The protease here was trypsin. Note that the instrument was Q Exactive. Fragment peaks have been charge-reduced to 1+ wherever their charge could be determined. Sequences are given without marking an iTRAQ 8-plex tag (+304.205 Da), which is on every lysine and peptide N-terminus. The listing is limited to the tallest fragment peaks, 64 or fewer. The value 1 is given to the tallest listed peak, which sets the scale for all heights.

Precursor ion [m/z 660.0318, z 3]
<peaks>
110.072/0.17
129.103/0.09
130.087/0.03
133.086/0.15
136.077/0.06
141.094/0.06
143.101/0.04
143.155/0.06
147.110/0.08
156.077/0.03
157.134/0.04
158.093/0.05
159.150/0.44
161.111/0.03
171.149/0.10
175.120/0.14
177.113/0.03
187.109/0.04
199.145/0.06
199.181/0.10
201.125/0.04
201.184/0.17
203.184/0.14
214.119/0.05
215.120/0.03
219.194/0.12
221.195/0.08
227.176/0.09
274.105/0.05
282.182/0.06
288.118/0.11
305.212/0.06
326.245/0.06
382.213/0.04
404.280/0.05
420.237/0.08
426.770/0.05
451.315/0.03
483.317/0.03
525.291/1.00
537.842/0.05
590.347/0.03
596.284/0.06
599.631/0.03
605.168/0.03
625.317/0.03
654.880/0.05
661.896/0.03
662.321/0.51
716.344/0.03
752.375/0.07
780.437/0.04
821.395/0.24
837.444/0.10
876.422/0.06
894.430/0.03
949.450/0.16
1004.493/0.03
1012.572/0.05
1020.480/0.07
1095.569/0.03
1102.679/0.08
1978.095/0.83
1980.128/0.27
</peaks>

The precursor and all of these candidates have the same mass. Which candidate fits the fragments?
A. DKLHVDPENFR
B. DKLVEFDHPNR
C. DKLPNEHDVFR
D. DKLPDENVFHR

A
The b and y ion matches total 7 for A, 4 for B, 4 for C and 4 for D.

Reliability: very strong, 98%
Peaks accounted for: {"1978.10": "precursor", "662.32": "y5", "110.07": "H immonium", "175.12": "y1", "1102.68": "b4", "420.24": "b1", "305.21": "tag ion", "876.42": "y7", "426.77": "b2^2", "158.09": "y1-17", "483.32": "b3^2"}